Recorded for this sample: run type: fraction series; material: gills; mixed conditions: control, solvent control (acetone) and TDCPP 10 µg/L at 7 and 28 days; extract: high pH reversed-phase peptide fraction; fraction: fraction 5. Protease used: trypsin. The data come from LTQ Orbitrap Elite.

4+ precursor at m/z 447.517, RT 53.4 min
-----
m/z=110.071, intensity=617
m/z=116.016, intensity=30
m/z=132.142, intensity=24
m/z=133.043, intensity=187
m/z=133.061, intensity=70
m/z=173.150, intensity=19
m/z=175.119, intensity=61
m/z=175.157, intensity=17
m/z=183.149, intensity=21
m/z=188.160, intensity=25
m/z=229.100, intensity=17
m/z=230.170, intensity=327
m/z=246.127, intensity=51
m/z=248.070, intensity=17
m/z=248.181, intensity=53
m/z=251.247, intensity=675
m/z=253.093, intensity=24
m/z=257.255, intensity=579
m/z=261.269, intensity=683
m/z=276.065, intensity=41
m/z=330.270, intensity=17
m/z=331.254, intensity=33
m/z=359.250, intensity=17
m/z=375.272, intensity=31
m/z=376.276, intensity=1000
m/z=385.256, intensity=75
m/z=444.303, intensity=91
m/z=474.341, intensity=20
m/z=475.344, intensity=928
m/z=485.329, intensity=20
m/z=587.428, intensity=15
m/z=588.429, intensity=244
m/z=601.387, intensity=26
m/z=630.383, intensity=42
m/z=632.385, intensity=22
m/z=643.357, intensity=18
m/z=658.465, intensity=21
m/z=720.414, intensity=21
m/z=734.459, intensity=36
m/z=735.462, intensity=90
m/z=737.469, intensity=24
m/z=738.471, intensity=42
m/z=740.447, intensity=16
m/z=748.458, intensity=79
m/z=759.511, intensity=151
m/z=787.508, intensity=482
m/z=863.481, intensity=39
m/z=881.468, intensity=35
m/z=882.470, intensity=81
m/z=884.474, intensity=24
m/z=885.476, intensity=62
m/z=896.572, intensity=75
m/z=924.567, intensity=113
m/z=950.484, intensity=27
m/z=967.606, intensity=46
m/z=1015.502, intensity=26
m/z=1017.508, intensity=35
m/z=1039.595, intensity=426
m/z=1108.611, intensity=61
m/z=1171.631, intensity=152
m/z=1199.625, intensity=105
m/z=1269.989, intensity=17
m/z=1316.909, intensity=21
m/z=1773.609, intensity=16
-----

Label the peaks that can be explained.
H immonium at 110.07, C(cam) immonium at 133.04, cleaved tag at 230.17, internal DC[Carbamidomethyl]-CO at 248.07, internal HD at 253.09, internal DC[Carbamidomethyl] at 276.07, y1-NH3 at 359.25, y1 at 376.28, b3-H2O^2 at 385.26, y2 at 475.34, b1 at 587.43, y3 at 588.43, b2 at 658.47, y4 at 748.46, a3 at 759.51, b3 at 787.51, y5 at 863.48, a4 at 896.57, b4 at 924.57, b5 at 1039.60, a6 at 1171.63, b6 at 1199.63

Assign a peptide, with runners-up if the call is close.
[TMT6plex]-K[TMT6plex]AEHDC[Carbamidomethyl]LVK[TMT6plex] (99%)

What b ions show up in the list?
b1, b2, b3, b4, b5 and b6.

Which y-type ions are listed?
y1, y2, y3, y4 and y5.